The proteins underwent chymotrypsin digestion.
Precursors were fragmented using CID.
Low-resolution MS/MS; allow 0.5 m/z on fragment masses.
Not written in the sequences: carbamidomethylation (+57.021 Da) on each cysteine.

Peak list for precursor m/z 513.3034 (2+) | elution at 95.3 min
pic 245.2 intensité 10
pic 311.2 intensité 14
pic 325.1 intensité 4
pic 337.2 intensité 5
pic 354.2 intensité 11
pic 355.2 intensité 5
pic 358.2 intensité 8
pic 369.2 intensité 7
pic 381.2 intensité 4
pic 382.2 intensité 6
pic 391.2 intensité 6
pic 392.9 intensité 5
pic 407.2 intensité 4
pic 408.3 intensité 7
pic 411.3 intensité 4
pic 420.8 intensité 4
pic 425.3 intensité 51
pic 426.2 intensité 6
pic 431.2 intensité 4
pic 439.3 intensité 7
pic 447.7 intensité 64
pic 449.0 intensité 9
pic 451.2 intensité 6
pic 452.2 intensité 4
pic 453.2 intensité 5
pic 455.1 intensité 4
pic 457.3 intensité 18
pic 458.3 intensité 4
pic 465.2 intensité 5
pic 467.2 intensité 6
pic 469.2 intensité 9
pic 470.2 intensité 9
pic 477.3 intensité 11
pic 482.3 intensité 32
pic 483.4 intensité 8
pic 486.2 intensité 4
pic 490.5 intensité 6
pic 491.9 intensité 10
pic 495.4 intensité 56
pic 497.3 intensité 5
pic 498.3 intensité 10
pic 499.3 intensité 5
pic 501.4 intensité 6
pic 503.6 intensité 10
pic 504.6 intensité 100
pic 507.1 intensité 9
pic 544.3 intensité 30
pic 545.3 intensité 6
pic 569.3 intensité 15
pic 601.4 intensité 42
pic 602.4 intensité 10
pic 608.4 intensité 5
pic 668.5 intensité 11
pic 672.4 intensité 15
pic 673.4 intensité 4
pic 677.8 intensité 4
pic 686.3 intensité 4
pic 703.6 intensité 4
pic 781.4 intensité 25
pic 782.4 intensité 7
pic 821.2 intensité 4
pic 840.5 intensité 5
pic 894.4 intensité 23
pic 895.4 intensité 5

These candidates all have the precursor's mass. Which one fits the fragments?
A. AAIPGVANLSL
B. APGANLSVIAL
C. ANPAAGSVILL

Answer: C

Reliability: 99%
Annotated peaks:
y2	245.2
y3	358.2
y4	457.3
y5	544.3
y6	601.4
y7	672.4
y9	840.5
b4	354.2
b5	425.3
b6	482.3
b7	569.3
b8	668.5
b9	781.4
b10	894.4
y4-18	439.3
b4-17	337.2
b5-18	407.2
b5-17	408.3
b6-17	465.2
precursor-18^2	504.6
b5 13C	426.2
y4 13C	458.3
b6 13C	483.4
y5 13C	545.3
y6 13C	602.4
y7 13C	673.4
b9 13C	782.4
b10 13C	895.4